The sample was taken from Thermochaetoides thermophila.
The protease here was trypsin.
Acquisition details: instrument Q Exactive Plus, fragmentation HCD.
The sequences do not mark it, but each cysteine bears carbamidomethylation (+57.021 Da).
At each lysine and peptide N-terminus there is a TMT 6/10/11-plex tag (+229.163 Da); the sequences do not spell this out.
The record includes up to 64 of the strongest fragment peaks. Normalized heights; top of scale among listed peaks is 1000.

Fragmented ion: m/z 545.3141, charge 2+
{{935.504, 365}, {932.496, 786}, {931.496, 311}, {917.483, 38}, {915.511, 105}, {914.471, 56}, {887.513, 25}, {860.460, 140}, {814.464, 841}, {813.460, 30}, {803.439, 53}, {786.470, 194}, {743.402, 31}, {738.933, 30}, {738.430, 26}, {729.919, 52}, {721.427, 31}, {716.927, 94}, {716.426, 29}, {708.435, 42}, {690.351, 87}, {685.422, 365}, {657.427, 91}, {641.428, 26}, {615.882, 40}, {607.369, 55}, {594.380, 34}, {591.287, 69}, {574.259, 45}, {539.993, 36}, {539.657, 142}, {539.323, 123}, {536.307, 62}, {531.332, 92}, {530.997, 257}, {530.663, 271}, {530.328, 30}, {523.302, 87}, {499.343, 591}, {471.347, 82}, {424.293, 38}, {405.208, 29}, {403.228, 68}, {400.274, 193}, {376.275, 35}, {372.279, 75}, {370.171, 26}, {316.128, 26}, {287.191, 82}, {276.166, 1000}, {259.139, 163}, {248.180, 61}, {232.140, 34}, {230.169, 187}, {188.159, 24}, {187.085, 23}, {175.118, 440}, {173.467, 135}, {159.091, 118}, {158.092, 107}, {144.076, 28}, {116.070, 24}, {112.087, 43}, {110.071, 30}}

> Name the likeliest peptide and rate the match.
GLVWETR (confidence 99%)

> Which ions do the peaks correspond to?
112.09 imm(R-NH3); 158.09 y1-NH3; 159.09 imm(W); 175.12 y1; 230.17 cleaved tag; 259.14 y2-NH3; 276.17 y2; 287.19 b1; 316.13 int(WE); 372.28 a2; 400.27 b2; 405.21 y3; 471.35 a3; 499.34 b3; 536.31 parent-H2O^2+; 574.26 y4-NH3; 591.29 y4; 657.43 a4; 685.42 b4; 690.35 y5; 786.47 a5; 803.44 y6; 814.46 b5; 887.51 a6; 915.51 b6

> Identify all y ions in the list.
y1, y2, y3, y4, y5 and y6.